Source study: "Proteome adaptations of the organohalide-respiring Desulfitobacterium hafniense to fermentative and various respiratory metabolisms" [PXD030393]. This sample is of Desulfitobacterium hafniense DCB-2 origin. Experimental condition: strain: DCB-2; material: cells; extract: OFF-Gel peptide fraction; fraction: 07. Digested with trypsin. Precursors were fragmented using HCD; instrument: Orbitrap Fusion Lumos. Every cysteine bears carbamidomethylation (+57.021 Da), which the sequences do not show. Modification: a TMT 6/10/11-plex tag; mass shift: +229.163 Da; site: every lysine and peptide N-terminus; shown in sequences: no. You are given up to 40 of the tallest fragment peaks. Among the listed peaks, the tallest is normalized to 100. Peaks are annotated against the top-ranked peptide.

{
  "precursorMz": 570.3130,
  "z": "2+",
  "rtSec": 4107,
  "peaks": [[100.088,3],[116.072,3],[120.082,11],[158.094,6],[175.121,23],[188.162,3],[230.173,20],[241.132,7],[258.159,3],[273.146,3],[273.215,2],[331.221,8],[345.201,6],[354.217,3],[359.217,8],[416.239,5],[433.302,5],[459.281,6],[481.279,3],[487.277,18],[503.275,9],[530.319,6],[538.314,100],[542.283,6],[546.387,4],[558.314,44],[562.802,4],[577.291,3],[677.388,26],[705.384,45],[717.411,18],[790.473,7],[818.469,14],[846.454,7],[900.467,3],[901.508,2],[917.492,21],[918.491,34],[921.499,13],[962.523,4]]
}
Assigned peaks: 120.08 imm(F) | 158.09 y1-NH3 | 175.12 y1 | 230.17 cleaved tag | 258.16 y2-CH4SO | 331.22 a1 | 359.22 b1 | 416.24 b2 | 459.28 a3 | 487.28 b3 | 530.32 a4 | 538.31 precursor-CH4SO(2+) | 558.31 b4 | 677.39 a5 | 705.38 b5 | 717.41 y7-CH4SO | 790.47 a6 | 818.47 b6 | 901.51 b7-CH4SO
Peptide matches:
#1 EGAAFLM[Oxidation]R: 99%
Modifications: oxidation on M7
Molecular formula: C47[13C]4H83N12[15N]O14S
Precursor error: +9.4 ppm
Explained intensity: 72%
Bond coverage: 7 of 7
Protein match: DNA repair protein RadA (radA, B8G1T4)
Position in protein: 188-195
Protein's organism: Desulfitobacterium hafniense
Order not fixed by the main ion series: none